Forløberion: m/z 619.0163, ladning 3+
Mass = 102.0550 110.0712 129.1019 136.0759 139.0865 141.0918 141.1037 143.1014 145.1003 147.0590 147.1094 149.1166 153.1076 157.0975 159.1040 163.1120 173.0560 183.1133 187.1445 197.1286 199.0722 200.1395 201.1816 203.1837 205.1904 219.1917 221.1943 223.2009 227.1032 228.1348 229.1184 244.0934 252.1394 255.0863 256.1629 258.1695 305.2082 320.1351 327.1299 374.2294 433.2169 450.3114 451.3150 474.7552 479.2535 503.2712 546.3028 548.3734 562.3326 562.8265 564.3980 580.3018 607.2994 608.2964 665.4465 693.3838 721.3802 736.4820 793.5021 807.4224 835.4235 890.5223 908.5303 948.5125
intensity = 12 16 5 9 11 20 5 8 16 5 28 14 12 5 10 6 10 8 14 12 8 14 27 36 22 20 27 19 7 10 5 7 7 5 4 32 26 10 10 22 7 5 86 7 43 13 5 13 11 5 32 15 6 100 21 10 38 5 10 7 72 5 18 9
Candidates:
- [iTRAQ8plex]-C[Propionamide]EININGATLK[iTRAQ8plex] [0.90]
Modified residues: an iTRAQ 8-plex tag on the N-terminus, propionamide on C1 and an iTRAQ 8-plex tag on K11
Precursor error: -12.0 ppm
Order not fixed by the main ion series: none
Identified fragments:
Imm-E	102.0550
internal IN-CO	200.1395
internal IN	228.1348
cleaved tag	305.2082
y1	451.3150
b1	479.2535
y2	564.3980
a2	580.3018
b2	608.2964
y3	665.4465
a3	693.3838
b3	721.3802
y4	736.4820
y5	793.5021
a4	807.4224
b4	835.4235
y6-NH3	890.5223
b5	948.5125

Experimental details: Organism(s): Capra hircus. Experimental condition: strain: Anhui white goat; material: ovary; itraq mix: prepubertal and pubertal ovaries. The protein sample was treated with trypsin for digestion. Recorded on Q Exactive HF.